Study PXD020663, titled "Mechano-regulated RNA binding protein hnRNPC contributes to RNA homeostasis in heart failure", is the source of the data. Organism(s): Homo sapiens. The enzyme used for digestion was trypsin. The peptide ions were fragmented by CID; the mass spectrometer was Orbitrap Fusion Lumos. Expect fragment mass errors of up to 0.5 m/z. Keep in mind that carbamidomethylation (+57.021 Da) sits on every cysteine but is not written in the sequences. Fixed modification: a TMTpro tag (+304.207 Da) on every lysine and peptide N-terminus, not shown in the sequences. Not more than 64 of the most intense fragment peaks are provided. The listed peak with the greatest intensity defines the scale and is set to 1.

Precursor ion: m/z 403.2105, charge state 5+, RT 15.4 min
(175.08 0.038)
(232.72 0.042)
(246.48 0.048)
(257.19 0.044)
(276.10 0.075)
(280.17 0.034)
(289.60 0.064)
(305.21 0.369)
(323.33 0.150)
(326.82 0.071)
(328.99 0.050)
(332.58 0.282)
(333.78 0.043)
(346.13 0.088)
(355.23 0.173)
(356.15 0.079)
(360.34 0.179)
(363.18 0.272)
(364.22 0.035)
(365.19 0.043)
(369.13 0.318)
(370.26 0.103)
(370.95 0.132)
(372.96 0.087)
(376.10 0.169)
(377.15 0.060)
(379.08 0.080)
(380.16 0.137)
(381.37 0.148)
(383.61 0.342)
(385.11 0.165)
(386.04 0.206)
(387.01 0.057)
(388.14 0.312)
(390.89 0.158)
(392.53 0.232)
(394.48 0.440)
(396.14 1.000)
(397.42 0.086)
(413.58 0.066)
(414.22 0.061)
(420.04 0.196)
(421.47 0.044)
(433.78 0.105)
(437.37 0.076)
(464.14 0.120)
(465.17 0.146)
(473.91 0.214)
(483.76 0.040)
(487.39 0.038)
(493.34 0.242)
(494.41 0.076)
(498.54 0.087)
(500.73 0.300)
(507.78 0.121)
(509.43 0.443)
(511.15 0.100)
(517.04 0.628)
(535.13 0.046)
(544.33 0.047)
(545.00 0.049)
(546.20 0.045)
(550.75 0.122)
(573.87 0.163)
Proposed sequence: AHSHEEASRPAATSTR [high, 99%]
Modified residues: only the fixed ones | Formula: C76[13C]7H135N27[15N]2O29 | Error: +0.3 ppm | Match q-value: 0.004 | Measured neutral mass: 2011.016 Da | Order not shown by the fragments: A1-H4, S8-A12
Interpreted peaks: 517.04 -> b12+++; 509.43 -> y10++; 369.13 -> b4++; 363.18 -> y3; 473.91 -> y9++; 573.87 -> y11++; 464.14 -> y4; 433.78 -> b5++; 498.54 -> b6++; 276.10 -> y2; 175.08 -> y1; 364.22 -> y3 M+1